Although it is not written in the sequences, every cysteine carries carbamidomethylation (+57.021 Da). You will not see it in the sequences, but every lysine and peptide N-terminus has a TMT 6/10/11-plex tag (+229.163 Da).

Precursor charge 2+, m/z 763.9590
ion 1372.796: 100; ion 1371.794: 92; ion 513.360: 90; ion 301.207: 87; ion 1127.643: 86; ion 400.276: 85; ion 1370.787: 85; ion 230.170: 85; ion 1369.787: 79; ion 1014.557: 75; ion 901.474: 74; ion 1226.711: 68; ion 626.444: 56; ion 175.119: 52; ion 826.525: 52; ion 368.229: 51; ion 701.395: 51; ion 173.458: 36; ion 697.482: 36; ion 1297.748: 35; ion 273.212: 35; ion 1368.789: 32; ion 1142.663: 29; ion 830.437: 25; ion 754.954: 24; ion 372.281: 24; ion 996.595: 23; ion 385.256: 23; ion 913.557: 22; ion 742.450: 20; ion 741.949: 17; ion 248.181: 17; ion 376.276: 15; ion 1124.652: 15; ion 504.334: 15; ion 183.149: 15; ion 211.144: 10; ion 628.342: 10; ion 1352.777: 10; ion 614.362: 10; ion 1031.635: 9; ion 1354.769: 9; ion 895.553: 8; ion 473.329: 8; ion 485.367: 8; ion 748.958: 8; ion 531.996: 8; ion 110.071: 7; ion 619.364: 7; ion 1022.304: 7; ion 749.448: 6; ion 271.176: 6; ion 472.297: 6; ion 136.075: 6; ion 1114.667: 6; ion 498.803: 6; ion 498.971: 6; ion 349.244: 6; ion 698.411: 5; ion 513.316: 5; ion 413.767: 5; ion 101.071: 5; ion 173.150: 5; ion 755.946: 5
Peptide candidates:
1. AVLIAESTQPIR [very strong, 99%]
Bond coverage: 10 of 11
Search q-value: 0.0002
Protein's organism: Homo sapiens
Fragment matches:
ion	m/z
Imm-Q	101.071
y(1)	175.119
PI-CO internal	183.149
PI internal	211.144
cleaved tag	230.170
y(2)-NH3	271.176
a(1)	273.212
b(1)	301.207
y(3)-NH3	368.229
a(2)	372.281
y(3)	385.256
b(2)	400.276
a(3)	485.367
y(4)	513.316
b(3)	513.360
y(5)	614.362
b(4)	626.444
b(5)	697.482
y(6)	701.395
prec-H2O 2+	754.954
b(6)	826.525
y(7)	830.437
b(7)-H2O	895.553
y(8)	901.474
b(7)	913.557
b(8)-H2O	996.595
y(9)	1014.557
a(9)	1114.667
b(9)-H2O	1124.652
y(10)	1127.643
b(9)	1142.663
y(11)	1226.711

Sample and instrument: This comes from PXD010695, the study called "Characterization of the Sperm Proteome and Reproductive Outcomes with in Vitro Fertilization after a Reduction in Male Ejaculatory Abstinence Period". This sample is of Homo sapiens origin. The sample: material: sperm from semen; clinical group: normal. Digested with trypsin. Spectra were recorded on Orbitrap Fusion using HCD fragmentation.